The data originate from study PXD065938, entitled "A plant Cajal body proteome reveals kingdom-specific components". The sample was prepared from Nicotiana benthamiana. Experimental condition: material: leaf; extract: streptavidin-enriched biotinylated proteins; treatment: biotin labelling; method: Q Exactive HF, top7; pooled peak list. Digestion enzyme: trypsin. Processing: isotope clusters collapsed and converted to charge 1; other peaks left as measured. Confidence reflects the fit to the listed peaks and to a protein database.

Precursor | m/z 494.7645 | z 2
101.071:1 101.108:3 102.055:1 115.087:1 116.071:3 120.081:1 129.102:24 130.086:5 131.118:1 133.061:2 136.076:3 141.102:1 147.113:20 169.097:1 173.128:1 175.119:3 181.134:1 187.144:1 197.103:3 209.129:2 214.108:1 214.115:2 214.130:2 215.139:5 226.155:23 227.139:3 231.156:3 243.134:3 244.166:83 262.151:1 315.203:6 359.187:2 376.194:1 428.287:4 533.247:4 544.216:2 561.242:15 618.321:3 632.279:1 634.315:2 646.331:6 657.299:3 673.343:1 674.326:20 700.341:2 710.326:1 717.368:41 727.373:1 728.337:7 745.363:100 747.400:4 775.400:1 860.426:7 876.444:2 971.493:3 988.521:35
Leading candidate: GRW(diox)ELAPK (good)
Molecular formula: C44H69N13O13 | Calculated mass: 987.5138 Da | Mass error: +0.7 ppm | Matched intensity: 88% | Measured neutral mass: 987.514 Da
Fragment annotation: 101.108 (immonium K), 102.055 (immonium E), 129.102 (y1-18), 130.086 (y1-17), 141.102 (int. AP-28), 147.113 (y1), 169.097 (int. AP), 197.103 (b2-17), 214.130 (b2), 215.139 (int. EL-28), 226.155 (y2-18), 227.139 (y2-17), 243.134 (int. EL), 244.166 (y2), 315.203 (y3), 428.287 (y4), 533.247 (a4), 544.216 (b4-17), 561.242 (b4), 646.331 (a5), 657.299 (b5-17), 674.326 (b5), 717.368 (a6), 728.337 (b6-17), 745.363 (b6), 775.400 (y6), 988.521 (parent)